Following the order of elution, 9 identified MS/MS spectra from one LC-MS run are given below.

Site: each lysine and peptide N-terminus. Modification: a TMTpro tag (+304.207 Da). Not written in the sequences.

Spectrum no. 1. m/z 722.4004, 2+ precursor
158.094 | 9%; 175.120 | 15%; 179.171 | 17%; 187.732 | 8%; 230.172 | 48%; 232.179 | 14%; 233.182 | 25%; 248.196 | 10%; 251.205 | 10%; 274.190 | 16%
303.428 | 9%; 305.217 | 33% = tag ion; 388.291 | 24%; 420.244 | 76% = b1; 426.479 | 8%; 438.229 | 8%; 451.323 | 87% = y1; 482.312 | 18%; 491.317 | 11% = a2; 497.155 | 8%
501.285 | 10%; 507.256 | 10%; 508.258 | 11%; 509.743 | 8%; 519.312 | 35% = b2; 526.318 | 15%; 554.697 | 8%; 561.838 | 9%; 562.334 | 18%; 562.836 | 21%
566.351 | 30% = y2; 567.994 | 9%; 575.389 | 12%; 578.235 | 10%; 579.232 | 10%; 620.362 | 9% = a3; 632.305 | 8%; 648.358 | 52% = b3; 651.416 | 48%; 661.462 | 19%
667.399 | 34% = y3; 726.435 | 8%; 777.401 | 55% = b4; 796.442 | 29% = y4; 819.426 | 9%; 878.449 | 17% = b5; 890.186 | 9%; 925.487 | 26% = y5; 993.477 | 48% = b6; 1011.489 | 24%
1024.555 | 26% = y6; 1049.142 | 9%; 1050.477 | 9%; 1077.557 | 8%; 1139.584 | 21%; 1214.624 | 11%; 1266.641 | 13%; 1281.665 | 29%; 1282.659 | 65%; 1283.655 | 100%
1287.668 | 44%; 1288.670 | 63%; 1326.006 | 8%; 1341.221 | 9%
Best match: DVEETDK (99%)
Formula: C49[13C]14H104N10[15N]4O23; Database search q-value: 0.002; Measured neutral mass: 1442.786 Da

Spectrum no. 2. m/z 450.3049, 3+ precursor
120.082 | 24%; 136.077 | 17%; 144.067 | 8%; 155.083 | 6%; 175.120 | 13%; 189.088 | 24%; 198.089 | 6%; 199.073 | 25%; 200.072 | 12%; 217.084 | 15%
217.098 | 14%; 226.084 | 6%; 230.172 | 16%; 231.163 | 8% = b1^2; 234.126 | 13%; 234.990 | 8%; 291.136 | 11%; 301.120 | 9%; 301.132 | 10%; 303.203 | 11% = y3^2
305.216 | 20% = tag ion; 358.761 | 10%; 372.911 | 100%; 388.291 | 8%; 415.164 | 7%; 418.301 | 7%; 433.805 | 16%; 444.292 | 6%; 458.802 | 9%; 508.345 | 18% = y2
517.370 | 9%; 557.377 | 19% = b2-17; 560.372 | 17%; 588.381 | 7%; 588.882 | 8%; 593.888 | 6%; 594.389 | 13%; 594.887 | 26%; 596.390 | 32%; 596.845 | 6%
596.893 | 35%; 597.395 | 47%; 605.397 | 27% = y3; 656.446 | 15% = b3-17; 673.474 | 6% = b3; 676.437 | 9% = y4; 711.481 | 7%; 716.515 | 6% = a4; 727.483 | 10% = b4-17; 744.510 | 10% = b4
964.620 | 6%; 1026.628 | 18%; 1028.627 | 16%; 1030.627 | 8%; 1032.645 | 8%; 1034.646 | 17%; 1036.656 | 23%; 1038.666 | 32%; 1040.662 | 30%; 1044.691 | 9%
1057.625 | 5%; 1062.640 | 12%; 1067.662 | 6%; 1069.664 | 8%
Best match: RIVAPGK (90%)
Formula: C49[13C]14H111N13[15N]4O14; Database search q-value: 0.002; Measured neutral mass: 1347.893 Da

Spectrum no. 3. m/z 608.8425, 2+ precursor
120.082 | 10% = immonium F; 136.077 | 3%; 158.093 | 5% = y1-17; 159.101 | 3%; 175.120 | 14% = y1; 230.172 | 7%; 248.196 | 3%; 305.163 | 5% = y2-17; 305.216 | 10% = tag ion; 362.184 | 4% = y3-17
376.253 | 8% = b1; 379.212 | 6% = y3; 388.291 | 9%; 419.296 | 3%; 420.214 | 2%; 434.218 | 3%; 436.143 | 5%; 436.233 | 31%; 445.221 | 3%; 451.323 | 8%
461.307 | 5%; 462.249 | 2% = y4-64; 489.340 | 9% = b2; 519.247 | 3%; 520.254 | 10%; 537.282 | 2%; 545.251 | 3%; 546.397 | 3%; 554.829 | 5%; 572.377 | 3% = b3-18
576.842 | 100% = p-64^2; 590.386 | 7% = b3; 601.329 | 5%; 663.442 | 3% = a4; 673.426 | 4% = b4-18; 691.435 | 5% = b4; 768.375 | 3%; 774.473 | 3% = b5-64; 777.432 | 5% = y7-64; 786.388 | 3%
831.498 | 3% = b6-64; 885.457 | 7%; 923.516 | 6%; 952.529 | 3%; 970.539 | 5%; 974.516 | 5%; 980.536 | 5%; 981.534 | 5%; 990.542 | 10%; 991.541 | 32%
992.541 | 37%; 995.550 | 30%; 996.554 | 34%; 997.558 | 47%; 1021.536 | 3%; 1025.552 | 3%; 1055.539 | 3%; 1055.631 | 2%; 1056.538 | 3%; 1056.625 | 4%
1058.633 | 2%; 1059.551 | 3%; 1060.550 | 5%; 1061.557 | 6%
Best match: ALTTM[Oxidation]GFR (90%)
Formula: C47[13C]7H90N12[15N]2O15S; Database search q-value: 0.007; Measured neutral mass: 1215.670 Da

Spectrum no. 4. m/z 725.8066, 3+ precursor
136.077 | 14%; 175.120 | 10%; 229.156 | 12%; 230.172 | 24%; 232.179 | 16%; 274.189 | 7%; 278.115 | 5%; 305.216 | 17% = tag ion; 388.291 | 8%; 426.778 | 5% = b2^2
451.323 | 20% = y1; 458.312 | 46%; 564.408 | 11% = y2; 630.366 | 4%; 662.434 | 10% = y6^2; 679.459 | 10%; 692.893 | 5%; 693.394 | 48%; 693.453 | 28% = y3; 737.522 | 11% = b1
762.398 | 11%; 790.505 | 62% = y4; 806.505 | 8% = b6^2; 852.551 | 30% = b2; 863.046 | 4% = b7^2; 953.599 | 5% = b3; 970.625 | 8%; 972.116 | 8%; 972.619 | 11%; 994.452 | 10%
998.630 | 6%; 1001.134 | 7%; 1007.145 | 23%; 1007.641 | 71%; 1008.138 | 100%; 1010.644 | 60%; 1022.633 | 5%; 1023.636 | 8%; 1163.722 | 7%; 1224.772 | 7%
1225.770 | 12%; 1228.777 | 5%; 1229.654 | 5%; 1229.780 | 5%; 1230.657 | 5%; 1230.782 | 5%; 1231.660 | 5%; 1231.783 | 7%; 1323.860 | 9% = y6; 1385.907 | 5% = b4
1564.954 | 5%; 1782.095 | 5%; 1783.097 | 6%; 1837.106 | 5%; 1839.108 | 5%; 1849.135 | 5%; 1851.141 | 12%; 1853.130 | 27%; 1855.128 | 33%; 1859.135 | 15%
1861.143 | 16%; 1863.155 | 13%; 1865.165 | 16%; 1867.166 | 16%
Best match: KDTKPELK (99%)
Formula: C74[13C]28H175N15[15N]8O26; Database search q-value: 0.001; Measured neutral mass: 2174.398 Da

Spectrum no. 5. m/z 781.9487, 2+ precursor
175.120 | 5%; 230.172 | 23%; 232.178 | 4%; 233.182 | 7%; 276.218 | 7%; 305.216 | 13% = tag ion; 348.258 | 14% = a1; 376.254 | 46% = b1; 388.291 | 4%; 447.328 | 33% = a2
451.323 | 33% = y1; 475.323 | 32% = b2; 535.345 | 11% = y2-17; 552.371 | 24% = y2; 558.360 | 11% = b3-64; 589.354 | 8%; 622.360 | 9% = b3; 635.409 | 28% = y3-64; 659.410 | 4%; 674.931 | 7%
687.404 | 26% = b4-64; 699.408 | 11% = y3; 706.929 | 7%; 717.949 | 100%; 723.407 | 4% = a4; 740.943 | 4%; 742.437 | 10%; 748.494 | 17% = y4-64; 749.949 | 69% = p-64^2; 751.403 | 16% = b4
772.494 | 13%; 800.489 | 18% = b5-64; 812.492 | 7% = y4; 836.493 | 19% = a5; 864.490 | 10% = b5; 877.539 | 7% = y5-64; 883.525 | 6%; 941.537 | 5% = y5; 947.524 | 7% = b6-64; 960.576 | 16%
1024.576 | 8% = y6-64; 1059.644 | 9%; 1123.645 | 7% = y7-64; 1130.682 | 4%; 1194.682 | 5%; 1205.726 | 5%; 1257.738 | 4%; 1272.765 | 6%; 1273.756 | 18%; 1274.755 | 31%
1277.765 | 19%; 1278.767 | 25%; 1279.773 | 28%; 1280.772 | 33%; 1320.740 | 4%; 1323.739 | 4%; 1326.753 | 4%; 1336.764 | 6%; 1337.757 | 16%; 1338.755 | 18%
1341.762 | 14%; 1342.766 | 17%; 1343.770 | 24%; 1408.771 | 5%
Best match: AVM[Oxidation]EIM[Oxidation]TK (99%)
Formula: C55[13C]14H121N11[15N]4O20S2; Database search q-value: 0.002; Measured neutral mass: 1561.883 Da

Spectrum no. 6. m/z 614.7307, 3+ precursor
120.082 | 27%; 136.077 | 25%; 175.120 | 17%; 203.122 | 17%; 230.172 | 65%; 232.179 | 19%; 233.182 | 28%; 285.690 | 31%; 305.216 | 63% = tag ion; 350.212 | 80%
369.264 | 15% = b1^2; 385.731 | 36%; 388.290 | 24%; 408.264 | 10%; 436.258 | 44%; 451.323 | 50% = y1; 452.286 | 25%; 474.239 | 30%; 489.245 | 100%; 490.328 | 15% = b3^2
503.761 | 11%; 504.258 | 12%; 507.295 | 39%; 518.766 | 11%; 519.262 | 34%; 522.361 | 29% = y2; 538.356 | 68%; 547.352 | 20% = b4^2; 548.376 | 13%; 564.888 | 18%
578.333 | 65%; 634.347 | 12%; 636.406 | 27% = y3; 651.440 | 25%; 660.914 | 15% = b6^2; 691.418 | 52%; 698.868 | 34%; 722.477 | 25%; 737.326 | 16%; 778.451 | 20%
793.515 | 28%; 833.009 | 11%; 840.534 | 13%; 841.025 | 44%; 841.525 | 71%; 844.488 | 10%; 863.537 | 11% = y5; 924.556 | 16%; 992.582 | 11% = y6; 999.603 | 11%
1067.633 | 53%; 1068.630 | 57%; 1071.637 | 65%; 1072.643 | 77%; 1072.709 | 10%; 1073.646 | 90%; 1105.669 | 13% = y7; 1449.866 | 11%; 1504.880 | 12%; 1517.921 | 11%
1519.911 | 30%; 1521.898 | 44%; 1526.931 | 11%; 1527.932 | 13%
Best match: KIENLNAK (90%)
Formula: C64[13C]21H147N15[15N]6O22; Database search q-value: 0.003; Measured neutral mass: 1841.170 Da

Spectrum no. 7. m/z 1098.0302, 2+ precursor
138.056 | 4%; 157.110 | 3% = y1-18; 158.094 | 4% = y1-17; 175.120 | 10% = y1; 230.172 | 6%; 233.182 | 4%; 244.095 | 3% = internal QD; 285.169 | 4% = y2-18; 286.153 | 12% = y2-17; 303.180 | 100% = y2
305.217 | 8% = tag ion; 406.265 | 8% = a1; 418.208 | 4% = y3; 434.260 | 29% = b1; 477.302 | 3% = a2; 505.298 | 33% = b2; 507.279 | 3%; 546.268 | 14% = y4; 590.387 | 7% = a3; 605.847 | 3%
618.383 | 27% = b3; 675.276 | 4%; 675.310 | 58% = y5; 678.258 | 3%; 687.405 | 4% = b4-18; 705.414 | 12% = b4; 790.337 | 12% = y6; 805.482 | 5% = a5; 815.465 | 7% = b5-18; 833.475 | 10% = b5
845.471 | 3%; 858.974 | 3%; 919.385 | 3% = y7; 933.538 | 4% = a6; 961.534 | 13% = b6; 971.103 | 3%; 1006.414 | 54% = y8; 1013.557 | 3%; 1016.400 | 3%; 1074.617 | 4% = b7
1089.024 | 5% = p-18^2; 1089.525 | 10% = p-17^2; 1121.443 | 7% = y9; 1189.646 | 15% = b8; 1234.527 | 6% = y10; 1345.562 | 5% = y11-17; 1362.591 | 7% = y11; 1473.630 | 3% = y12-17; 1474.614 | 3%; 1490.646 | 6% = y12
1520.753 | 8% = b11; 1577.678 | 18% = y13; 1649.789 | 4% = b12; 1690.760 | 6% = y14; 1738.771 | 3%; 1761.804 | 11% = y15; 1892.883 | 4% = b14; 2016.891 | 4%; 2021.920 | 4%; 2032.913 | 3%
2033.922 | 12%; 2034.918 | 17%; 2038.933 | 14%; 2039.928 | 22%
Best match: EALSQQLDSEDEQDQR (99%)
Formula: C82[13C]7H144N24[15N]2O38; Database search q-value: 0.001; Measured neutral mass: 2194.046 Da

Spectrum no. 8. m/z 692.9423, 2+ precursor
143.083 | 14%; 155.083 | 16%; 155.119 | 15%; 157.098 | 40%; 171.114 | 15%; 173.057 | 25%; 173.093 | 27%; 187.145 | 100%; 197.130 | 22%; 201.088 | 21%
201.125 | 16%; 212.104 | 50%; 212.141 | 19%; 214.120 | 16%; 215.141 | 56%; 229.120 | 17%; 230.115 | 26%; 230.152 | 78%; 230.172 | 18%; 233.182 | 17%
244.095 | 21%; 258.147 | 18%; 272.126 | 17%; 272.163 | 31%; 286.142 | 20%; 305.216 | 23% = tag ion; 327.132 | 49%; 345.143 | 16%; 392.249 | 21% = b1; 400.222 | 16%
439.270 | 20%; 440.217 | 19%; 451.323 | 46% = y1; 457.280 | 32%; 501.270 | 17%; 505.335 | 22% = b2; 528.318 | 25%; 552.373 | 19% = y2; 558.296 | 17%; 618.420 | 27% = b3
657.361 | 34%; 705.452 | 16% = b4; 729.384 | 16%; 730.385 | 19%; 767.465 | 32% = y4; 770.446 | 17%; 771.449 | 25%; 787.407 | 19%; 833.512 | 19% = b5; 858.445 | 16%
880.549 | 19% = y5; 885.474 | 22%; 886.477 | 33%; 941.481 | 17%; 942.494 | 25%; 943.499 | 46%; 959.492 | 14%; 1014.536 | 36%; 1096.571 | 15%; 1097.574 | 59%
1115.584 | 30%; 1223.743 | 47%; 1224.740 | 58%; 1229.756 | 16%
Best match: SILSQTK (90%)
Formula: C49[13C]14H111N11[15N]4O18; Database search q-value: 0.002; Measured neutral mass: 1383.870 Da

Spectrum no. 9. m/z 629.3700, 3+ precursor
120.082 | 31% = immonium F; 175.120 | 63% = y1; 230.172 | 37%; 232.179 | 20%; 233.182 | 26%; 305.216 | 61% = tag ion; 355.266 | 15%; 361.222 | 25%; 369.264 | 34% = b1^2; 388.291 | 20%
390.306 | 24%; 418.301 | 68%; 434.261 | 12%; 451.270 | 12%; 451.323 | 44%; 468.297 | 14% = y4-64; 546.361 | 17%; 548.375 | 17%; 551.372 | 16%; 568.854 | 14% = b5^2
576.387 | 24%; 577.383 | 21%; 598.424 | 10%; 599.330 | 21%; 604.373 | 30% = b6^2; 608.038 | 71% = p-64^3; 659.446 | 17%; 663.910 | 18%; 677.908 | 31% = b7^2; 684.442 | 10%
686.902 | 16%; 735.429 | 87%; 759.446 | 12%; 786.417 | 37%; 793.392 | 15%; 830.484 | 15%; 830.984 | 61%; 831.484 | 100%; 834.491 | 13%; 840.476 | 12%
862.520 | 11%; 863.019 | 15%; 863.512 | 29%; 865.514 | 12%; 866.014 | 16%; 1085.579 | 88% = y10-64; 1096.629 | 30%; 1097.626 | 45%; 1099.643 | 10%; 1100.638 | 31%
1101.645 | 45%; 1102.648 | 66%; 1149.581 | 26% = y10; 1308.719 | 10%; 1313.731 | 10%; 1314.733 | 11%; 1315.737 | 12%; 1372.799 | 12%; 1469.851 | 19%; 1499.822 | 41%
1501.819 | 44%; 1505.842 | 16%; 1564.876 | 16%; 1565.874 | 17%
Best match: KPSSQAFPM[Oxidation]IR (90%)
Formula: C72[13C]14H142N18[15N]4O22S; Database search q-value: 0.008; Measured neutral mass: 1885.088 Da

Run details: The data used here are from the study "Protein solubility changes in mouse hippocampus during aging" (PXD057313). The analysed material came from Mus musculus. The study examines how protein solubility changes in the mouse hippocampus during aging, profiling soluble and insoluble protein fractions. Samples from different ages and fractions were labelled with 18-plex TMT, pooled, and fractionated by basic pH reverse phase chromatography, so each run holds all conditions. Sample details: run type: fraction series; material: hippocampus; fraction: 10. The proteins underwent trypsin digestion. The spectra come from Orbitrap Exploris 480, and fragmentation was by HCD.